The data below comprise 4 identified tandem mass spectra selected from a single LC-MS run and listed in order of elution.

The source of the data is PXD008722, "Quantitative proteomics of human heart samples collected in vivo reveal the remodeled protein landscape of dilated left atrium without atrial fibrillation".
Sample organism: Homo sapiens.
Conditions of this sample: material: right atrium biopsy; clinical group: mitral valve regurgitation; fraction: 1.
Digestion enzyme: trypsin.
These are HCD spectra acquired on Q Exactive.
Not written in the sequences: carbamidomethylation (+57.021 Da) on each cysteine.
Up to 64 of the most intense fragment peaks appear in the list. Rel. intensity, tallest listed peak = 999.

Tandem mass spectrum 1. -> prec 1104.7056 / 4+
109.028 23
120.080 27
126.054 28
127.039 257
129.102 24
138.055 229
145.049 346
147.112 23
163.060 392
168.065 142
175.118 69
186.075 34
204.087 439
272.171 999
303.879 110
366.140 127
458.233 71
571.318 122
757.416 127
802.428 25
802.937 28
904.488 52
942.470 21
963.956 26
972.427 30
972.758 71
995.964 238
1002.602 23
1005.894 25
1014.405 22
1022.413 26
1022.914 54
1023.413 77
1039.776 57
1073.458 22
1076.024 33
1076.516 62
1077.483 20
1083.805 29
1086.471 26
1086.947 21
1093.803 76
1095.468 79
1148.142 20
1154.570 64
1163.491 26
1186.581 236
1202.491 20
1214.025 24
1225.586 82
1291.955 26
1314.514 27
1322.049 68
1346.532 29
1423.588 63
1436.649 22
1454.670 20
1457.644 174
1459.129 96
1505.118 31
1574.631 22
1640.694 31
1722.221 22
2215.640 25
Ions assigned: y1+ +R = 175.118 | y2+ +P = 272.171 | y4+ +AD = 458.233 | y5+ +I = 571.318 | y7+ +SV = 757.416 | y8+ +F = 904.488 | y13+ = 1436.649 | HexNAc fragment = 138.055 | HexNAc-2H2O = 168.065 | HexNAc-H2O = 186.075 | HexNAc = 204.087 | HexHexNAc = 366.140 | Y2+++ = 1039.776 | Y3+++ = 1093.803 | Y1++ = 1457.644 | imm(F) = 120.080
Sequence: HNN(+1702.58)DTQHIWESDSNEFSVIADPR at M+2 (prob. 90%)
Mods: an N-glycan of composition HexNAc2Hex8 on N3
Neutral mass: 4414.793 Da (M+2 peak)

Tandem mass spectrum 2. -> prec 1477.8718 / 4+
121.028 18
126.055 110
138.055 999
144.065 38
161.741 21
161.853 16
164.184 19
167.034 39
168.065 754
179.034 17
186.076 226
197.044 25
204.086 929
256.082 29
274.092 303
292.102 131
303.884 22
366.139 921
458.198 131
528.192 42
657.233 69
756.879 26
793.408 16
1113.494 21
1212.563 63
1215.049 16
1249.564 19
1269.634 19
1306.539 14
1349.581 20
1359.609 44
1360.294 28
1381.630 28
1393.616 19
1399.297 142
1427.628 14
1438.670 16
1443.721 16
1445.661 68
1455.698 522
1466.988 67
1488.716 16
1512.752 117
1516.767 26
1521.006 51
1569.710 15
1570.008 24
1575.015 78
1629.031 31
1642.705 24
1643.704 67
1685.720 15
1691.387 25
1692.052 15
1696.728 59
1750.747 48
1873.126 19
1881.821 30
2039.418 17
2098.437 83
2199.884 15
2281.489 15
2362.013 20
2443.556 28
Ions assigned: b4+ = 458.198 | b9+ = 1113.494 | b10+ +V = 1212.563 | b12+ +PE = 1438.670 | b16+ = 1881.821 | b21++ = 1215.049 | b24++ +PVH = 1381.630 | b25++ +Q = 1445.661 | HexNAc fragment = 138.055 | HexNAc fragment = 144.065 | HexNAc-2H2O = 168.065 | HexNAc-H2O = 186.076 | HexNAc = 204.086 | NeuAc-H2O = 274.092 | NeuAc = 292.102 | HexHexNAc = 366.139 | Hex2HexNAc = 528.192 | HexHexNAcNeuAc = 657.233 | Y1+++ = 1399.297 | Y2+++ = 1466.988 | Y3+++ = 1521.006 | Y4+++ = 1575.015 | Y5+++ = 1629.031 | Y1++ = 2098.437 | Y4++ = 2362.013
Sequence: REGDHEFLEVPEAQEDVEATFPVHQPGN(+1913.68)YSCSYR at M+2 (prob. 90%)
Mods: an N-glycan of composition HexNAc4Hex5NeuAc1 on N28
Neutral mass: 5907.458 Da (M+2 peak)

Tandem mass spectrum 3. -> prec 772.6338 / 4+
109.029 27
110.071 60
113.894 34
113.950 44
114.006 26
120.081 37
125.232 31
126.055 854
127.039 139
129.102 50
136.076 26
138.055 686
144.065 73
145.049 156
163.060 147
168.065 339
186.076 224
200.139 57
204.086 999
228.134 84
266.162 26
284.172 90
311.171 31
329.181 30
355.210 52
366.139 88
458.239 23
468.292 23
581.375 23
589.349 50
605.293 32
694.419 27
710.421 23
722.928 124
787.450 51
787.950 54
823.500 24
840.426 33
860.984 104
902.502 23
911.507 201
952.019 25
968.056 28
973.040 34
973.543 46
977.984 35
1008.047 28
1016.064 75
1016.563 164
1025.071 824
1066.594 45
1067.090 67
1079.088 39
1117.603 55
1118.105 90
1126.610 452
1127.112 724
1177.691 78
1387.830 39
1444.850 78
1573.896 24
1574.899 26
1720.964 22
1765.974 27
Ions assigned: y2+ +HK = 284.172 | y3+ +A = 355.210 | y4+ +L = 468.292 | y5+ +L = 581.375 | y6+ +E = 710.421 | y7+ +I = 823.500 | y10+ +PEK = 1177.691 | y10++ = 589.349 | y12+ +PL = 1387.830 | y12++ = 694.419 | y13+ +G = 1444.850 | y13++ = 722.928 | y14+ +E = 1573.896 | y14++ = 787.450 | y15+ +F = 1720.964 | y15++ = 860.984 | y16++ +T = 911.507 | y17++ +L = 968.056 | b2+ +NL = 228.134 | b3+ +T = 329.181 | b5+ +FE = 605.293 | b16+ = 1765.974 | b17++ +H = 952.019 | y1-H2O+ = 129.102 | y2-H2O+ = 266.162 | y16-H2O++ = 902.502 | b3-H2O+ = 311.171 | b4-H2O+ = 458.239 | a2+ = 200.139 | HexNAc fragment = 138.055 | HexNAc fragment = 144.065 | HexNAc-2H2O = 168.065 | HexNAc-H2O = 186.076 | HexNAc = 204.086 | HexHexNAc = 366.139 | Y0++ = 1025.071 | Y1++ = 1126.610 | imm(H) = 110.071 | imm(F) = 120.081 | y14++ M+1 = 787.950 | Y1++ M+1 = 1127.112 | y14+ M+1 = 1574.899
Sequence: NLTFEGPLPEKIELLAHK with an N-glycan of about 1038 Da, composition not settled (prob. 90%)
Neutral mass: 3086.506 Da

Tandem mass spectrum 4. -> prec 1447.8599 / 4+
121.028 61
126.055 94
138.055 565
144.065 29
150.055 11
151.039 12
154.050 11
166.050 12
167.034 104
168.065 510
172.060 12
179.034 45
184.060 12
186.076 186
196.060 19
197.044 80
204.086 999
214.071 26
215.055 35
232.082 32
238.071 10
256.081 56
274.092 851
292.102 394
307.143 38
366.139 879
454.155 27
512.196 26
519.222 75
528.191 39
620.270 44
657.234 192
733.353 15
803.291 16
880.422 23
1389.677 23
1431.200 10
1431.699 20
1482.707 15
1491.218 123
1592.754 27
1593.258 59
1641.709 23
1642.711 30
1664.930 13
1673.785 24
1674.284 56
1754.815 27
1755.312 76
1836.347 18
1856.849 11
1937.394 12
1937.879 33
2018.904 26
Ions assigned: y2+ +CK = 307.143 | y4+ +PD = 519.222 | y5+ +T = 620.270 | y6+ +L = 733.353 | y7+ +F = 880.422 | HexNAc fragment = 138.055 | HexNAc fragment = 144.065 | HexNAc-2H2O = 168.065 | HexNAc-H2O = 186.076 | HexNAc = 204.086 | HexHexNAc = 366.139 | HexHexNAcFuc = 512.196 | Hex2HexNAc = 528.191 | Y0++ = 1389.677 | Y1++ = 1491.218 | Y2++ = 1592.754 | Y3++ = 1673.785 | Y4++ = 1754.815 | Y2++ M+1 = 1593.258 | Y3++ M+1 = 1674.284 | Y4++ M+1 = 1755.312
Sequence: ITYSIVQTNCSKENFLFLTPDCK plus an N-glycan near 3010 Da; its composition is open (prob. 90%)
Neutral mass: 5787.410 Da